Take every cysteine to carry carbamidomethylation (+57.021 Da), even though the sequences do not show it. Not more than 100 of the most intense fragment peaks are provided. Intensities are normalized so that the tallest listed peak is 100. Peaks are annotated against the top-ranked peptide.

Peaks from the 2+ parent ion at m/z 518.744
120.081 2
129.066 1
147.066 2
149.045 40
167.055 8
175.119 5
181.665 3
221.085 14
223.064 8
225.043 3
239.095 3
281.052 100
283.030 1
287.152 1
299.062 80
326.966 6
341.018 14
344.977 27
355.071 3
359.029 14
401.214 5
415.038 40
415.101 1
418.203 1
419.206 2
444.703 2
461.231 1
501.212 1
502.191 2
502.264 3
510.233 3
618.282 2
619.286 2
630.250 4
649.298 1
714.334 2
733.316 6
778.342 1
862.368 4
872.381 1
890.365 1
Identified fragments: y1 +R at 175.119, y3 +NE at 418.203, y5 +AE at 618.282, b3 +FRD at 419.206, b5 +AE at 619.286, b6 +N at 733.316, b7 +E at 862.368, y7-NH3 at 872.381, b2-NH3 at 287.152, parent-NH3²⁺ at 510.233, imm. F at 120.081
Interpretation: FRDAENER
Estimated probability: 90%
Other possibilities: none in contention
Mods: none; Elemental formula: C42H65N15O16; Share of listed intensity explained: 7%; Cleavages seen: 4 of 7; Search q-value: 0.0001; Protein: Transcription termination/antitermination protein NusA (nusA, P9WIV3); Residues: 95-102; Residues the ladder does not order: F1-D3, A4-E5
Likely also present: EQEM[Oxidation]TPER (2+), giving y3 at 401.214, y4 at 502.264, y5 at 649.298, y6 at 778.342

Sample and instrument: The sample originates from Mycobacterium tuberculosis H37Rv. enzyme=trypsin. Instrument for these spectra: Orbitrap Eclipse.